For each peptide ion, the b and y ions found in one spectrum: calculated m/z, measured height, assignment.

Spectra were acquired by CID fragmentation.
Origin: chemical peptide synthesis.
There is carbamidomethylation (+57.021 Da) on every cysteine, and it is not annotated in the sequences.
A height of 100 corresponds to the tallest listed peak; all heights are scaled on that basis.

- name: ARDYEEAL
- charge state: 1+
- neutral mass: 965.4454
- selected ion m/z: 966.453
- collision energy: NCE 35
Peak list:
343.172  13 "b3"
461.224  5 "y4"
506.236  6 "b4"
635.278  48 "b5"
764.321  100 "b6"
835.358  29 "b7"
895.416  2 "y7"
END

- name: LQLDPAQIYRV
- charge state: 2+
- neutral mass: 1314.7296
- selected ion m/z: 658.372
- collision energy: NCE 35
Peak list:
242.150  39 "b2"
274.187  10 "y2"
355.234  13 "b3"
423.745  6 "y7^2"
437.251  21 "y3"
470.261  30 "b4"
537.801  3 "y9^2"
550.335  18 "y4"
599.833  27 "b10^2"
601.830  6 "y10^2"
638.351  5 "b6"
678.393  7 "y5"
749.430  4 "y6"
766.409  11 "b7"
846.483  100 "y7"
879.493  15 "b8"
961.510  46 "y8"
1042.557  9 "b9"
1074.594  73 "y9"
END

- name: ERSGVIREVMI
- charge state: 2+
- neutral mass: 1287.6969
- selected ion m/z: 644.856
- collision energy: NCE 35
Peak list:
263.142  3 "y2"
286.151  6 "b2"
373.183  2 "b3"
380.723  3 "y6^2"
399.733  10 "b7^2"
430.204  5 "b4"
464.254  10 "b8^2"
491.253  4 "y4"
502.284  4 "y9^2"
513.788  17 "b9^2"
529.273  11 "b5"
579.308  56 "b10^2"
580.334  100 "y10^2"
760.439  4 "y6"
916.528  4 "y8"
1003.560  15 "y9"
1026.569  2 "b9"
END

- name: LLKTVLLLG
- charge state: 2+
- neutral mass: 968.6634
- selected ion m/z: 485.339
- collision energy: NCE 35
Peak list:
189.123  14 "y2"
227.175  16 "b2"
228.663  2 "b4^2"
302.207  7 "y3"
355.270  7 "b3"
372.255  3 "y7^2"
391.281  10 "b7^2"
415.292  11 "y4"
428.797  4 "y8^2"
447.823  100 "b8^2"
456.318  2 "b4"
514.360  1 "y5"
555.386  14 "b5"
615.408  4 "y6"
668.471  12 "b6"
743.503  16 "y7"
781.555  39 "b7"
856.587  2 "y8"
END